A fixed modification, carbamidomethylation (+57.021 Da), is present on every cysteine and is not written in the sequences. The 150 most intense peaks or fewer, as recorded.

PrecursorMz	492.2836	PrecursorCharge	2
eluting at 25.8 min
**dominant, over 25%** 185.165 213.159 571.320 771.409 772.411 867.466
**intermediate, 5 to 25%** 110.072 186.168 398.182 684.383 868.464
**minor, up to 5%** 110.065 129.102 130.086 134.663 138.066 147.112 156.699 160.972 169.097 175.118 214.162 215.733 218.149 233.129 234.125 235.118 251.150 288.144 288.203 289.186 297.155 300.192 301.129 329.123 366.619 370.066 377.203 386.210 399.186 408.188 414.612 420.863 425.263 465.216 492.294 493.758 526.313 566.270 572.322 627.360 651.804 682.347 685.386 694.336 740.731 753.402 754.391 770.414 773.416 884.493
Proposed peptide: VLSGTTHIR (very high, 99%)
Mods: none
Theoretical neutral mass: 982.5560 Da
Mass error: -3.4 ppm
Cleavages seen: 8 of 8
Species: Homo sapiens
Neutral mass: 982.553 Da
Order not shown by the fragments: none
Marked peaks: {"175.118": "y1", "288.203": "y2", "425.263": "y3", "526.313": "y4", "627.360": "y5", "684.383": "y6", "771.409": "y7", "386.210": "y7²⁺", "884.493": "y8", "213.159": "b2", "300.192": "b3", "753.402": "y7-H2O", "754.391": "y7-NH3", "377.203": "y7-H2O²⁺", "867.466": "y8-NH3", "185.165": "a2", "251.150": "int. HI", "110.072": "imm. H", "186.168": "a2 13C", "214.162": "b2 13C", "685.386": "y6 13C", "772.411": "y7 13C", "773.416": "y7 13C2", "868.464": "y8-NH3 13C"}

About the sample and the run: In terms of species, the sample is from Homo sapiens. Fragmentation used: HCD.